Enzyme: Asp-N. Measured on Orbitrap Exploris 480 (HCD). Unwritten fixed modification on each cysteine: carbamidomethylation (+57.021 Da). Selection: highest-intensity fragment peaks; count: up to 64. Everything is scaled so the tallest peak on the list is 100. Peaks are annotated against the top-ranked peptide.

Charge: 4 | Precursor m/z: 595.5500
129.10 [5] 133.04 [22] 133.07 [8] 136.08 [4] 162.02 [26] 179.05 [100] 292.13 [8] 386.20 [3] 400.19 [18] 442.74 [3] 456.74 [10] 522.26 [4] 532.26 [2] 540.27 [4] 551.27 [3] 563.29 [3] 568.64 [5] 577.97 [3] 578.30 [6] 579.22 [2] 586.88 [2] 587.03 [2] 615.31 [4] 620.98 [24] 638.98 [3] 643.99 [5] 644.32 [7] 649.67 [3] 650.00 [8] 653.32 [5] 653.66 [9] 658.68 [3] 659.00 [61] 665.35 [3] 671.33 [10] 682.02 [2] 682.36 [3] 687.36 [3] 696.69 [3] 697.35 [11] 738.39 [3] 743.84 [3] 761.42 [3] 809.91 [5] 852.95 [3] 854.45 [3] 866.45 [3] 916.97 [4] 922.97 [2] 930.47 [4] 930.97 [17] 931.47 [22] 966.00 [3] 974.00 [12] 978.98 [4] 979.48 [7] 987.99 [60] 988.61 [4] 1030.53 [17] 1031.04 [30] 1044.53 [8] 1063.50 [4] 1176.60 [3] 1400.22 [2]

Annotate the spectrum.
179.05 = y1 +C, 292.13 = y2 +L, 671.33 = b5, 400.19 = b6(2+) +Q, 456.74 = b7(2+) +L, 522.26 = b8(2+) +M, 697.35 = b11(2+) +GHR, 809.91 = b13(2+) +PQ, 540.27 = b13(3+), 866.45 = b14(2+) +L, 577.97 = b14(3+), 930.97 = b15(2+) +E, 620.98 = b15(3+), 987.99 = b16(2+) +N, 659.00 = b16(3+), 1044.53 = b17(2+) +L, 696.69 = b17(3+), 563.29 = y9-NH3(2+), 653.32 = b5-H2O, 978.98 = b16-H2O(2+), 979.48 = b16-NH3(2+), 133.04 = C(cam) immonium, 136.08 = Y immonium, 578.30 = b14(3+)+i, 931.47 = b15(2+)+i

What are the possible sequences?
1. DRVYHQLMGHRPQLENLLC - near certain, 99%

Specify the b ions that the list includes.
b5, b6, b7, b8, b11, b13, b14, b15, b16 and b17.

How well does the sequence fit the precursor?
Calculation gives m/z 595.5507, hence an error of -1.1 ppm.

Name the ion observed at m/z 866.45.
Ion: b14(2+). m/z: 866.45. Corresponds to the first 14 residues (DRVYHQLMGHRPQL), charge 2+.

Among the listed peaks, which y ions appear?
y1 and y2.